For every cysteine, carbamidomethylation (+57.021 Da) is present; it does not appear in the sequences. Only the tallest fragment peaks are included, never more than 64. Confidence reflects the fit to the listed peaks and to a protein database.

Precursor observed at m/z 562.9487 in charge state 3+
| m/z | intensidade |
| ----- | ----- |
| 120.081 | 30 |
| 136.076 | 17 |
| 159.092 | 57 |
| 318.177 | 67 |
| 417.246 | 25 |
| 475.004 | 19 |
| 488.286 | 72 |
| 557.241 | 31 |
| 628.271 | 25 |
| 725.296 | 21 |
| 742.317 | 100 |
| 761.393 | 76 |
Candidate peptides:
1) CPGELANLASWAVNGK (0.90)
Modified residues: only the fixed ones
Elemental formula: C73H115N21O23S
Explained intensity: 88%
Backbone bonds with an ion: 7 of 15
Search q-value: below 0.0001
Protein match: Outer membrane lipoprotein omp19 (omp19, P0C109)
Order taken from the database: C1-L5, L8-A9, S10-W11, N14-K16
Assignments: y3+ = 318.18, y4+ = 417.25, y5+ = 488.29, y7+ = 761.39, b5+ = 557.24, b6+ = 628.27, b7+ = 742.32, b7-NH3+ = 725.30, Imm-W = 159.09

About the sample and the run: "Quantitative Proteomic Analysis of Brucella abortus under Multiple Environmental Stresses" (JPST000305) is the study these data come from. Material from Brucella abortus was analysed. Conditions of this sample: strain: 104-M; material: cells. Proteins were proteolysed with trypsin. Instrument used: Q Exactive.